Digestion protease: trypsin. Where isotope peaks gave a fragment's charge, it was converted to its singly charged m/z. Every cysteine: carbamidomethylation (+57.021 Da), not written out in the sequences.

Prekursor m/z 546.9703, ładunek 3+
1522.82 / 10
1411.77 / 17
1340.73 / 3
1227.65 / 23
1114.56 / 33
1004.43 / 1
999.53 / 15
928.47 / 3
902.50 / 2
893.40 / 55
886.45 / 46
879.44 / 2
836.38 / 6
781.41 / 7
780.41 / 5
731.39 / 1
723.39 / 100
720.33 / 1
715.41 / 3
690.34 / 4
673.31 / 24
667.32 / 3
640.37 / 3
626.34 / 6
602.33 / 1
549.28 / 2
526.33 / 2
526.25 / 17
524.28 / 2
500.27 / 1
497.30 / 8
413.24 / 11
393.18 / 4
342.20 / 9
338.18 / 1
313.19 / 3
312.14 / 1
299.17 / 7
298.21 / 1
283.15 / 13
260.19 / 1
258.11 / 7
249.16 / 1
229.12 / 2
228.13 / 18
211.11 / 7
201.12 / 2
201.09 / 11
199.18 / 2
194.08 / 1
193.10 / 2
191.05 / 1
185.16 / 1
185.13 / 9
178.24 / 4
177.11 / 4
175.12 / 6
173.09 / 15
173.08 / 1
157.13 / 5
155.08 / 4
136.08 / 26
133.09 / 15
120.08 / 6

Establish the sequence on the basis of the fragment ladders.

The precursor, m/z 546.9703 with charge state 3+, has neutral mass 1637.889 Da.

y ladder from the C-terminus, baseline water + proton = 19.018:
y1 175.12: +156.10 = R
y? 497.30: +322.18 = an open gap
y? 626.34: +129.04 = E
y? 723.39: +97.05 = P
y? 886.45: +163.06 = Y
y? 999.53: +113.08 = L/I
y? 1114.56: +115.03 = D
y? 1227.65: +113.09 = L/I
y? 1340.73: +113.08 = L/I
y? 1411.77: +71.04 = A
From the end of the y ladder to the whole peptide (MH+): 227.13 = a gap consistent with A + R, or L/I + N, or Q + V

b ladder as read from the N-terminus, with a proton (1.007) as the base:
b2 228.13: +227.12 = a gap consistent with A + R, or L/I + N, or Q + V
b3 299.17: +71.04 = A
b? 640.37: +341.20 = an open gap

Together the steps give [227.12]ALLDLYPE[322.18]R, with each open stretch written as its mass. L stands for leucine or isoleucine, which have the same mass.

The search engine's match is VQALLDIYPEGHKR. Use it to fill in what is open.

VQ accounts for the 227.12 gap (calc. 227.127).
GHK accounts for the 322.18 gap (calc. 322.175).
Whole peptide: calculated 1637.889 Da, measured 1637.889.

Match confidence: firm, 99%
Assignments:
136.08  imm(Y)
157.13  int(AL-CO)
175.12  y1
185.13  int(AL)
201.12  int(LD-CO)
211.11  b2-NH3
228.13  b2
229.12  int(LD)
298.21  int(ALL)
299.17  b3
313.19  int(QAL)
342.20  int(LLD)
413.24  int(ALLD)
497.30  y4
500.27  y8++
549.28  y9-NH3++
626.34  y5
640.37  b6
723.39  y6
886.45  y7
999.53  y8
1114.56  y9
1227.65  y10
1340.73  y11
1411.77  y12